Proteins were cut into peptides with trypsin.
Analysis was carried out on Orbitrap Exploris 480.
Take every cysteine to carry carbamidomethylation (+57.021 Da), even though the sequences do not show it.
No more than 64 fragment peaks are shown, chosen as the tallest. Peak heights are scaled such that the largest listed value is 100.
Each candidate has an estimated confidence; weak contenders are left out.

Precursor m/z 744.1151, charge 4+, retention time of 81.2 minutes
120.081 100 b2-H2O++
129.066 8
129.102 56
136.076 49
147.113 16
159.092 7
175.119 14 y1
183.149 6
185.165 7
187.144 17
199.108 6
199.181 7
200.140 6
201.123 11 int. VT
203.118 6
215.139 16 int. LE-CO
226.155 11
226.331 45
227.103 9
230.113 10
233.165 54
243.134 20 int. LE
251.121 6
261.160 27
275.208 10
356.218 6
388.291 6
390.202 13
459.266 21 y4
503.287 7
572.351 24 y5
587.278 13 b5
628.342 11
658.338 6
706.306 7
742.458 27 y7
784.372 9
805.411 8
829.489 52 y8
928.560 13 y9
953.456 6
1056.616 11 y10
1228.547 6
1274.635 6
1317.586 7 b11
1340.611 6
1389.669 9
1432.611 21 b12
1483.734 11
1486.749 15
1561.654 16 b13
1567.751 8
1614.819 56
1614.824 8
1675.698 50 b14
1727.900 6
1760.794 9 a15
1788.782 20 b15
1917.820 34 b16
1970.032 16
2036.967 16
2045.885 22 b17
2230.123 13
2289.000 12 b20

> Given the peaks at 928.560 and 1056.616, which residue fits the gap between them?
The gap amounts to 128.056; the matching residue is glutamine (Q) at residue mass 128.059.

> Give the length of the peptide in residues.
The peptide is 26 residues long.

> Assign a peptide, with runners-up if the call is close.
R[Deamidated]VTNDARENEMDENLEQVSGIIGNLR
Confidence: strong
Alternatives: RVTN[Deamidated]DARENEMDENLEQVSGIIGNLR, very weak

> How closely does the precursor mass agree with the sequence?
Error in ppm: +1.9 (calculated m/z 744.1137).

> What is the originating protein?
Synaptosomal-associated protein 25 (Snap25, P60881), residues 136 to 161.

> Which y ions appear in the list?
y1, y4, y5, y7, y8, y9 and y10.